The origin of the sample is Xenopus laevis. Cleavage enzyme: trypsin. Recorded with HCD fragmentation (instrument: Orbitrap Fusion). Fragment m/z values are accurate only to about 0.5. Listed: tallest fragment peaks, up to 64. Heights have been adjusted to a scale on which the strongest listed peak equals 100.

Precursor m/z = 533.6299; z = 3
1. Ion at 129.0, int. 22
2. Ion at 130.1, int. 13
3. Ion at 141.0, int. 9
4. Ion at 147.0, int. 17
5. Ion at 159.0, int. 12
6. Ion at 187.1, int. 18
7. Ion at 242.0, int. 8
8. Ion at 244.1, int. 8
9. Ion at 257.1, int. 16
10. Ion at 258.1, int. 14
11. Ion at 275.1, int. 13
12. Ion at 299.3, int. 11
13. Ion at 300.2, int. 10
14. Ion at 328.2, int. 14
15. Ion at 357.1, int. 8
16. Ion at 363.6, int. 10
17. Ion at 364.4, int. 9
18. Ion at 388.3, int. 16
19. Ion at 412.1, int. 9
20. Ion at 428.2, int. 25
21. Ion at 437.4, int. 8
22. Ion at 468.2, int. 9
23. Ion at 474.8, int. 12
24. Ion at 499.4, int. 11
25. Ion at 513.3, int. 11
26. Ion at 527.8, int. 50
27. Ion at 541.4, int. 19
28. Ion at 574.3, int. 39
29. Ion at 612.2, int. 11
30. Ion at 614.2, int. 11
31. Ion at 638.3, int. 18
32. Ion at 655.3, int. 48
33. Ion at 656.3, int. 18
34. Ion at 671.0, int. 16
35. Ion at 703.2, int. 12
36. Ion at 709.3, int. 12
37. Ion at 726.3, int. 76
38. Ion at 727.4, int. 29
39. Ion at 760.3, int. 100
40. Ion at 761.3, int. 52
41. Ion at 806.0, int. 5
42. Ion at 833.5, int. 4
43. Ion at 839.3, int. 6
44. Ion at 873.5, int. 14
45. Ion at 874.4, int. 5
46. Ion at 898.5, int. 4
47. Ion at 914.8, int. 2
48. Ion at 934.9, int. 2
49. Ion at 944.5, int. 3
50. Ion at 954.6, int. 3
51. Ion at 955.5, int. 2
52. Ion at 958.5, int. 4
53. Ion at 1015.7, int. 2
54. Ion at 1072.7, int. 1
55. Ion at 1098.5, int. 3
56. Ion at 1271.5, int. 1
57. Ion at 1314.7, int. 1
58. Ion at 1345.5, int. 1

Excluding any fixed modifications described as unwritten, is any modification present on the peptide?
Modifications to report: none.

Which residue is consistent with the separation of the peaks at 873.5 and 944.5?
Measured gap 71.0 versus residue mass 71.0: a match to alanine (A).

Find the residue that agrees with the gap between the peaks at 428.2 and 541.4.
gap=113.2; residue=leucine or isoleucine (L/I); residue mass=113.1

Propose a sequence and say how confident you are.
  KVEAINALGEGELQK | 0.99

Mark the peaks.
y7	760.3
b7	726.3
y7+i	761.3
p-H2O^3	527.8
b6	655.3
y5	574.3
b7+i	727.4
b4	428.2
y1-H2O	129.0
b5	541.4
b6+i	656.3
b6-NH3	638.3
y1	147.0
y3	388.3
y2-H2O	257.1
y8	873.5
b6^2	328.2
y2	275.1
b7-NH3	709.3
y6	703.2
b10^2 or a5	513.3
b7^2	363.6
b3	357.1
y8^2	437.4
b8	839.3
y8+i	874.4
y9	944.5